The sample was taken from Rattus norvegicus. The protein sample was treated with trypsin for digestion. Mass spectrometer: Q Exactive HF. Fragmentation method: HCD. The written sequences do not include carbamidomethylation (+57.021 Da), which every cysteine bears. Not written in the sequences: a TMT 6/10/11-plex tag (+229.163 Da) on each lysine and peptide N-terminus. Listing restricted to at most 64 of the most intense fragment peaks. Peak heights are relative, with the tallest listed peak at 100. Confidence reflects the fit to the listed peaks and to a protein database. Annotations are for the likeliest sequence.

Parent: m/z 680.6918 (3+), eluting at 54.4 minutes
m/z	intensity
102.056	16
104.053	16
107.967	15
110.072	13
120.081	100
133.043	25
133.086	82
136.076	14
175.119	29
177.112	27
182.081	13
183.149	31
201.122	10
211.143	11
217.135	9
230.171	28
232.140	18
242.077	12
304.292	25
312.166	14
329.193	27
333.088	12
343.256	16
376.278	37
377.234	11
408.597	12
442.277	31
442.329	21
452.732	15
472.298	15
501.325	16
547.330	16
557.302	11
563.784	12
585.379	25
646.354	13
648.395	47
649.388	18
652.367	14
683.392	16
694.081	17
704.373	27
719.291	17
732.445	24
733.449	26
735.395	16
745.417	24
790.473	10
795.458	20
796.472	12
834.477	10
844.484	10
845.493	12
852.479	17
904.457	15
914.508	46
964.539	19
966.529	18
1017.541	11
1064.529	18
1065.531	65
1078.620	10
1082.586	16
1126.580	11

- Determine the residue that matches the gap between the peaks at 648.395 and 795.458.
  Subtraction gives 147.063, which matches the residue mass of phenylalanine (F) (147.068).

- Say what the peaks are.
  y1 +R = 175.119, y2 +G = 232.140, y3 +P = 329.193, y4 +I = 442.277, y5 +D = 557.302, y6 +F = 704.373, y8 +PI = 914.508, b1 +L = 343.256, b3 +SA = 501.325, b4 +F = 648.395, b5 +F = 795.458, b6 +G = 852.479, b7 +N = 966.529, y3-17 = 312.166, b6-18 = 834.477, immonium F = 120.081, immonium C(cam) = 133.043, intact tag = 230.171

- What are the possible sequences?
  1) LSAFFGNCPIFDIPGR	99%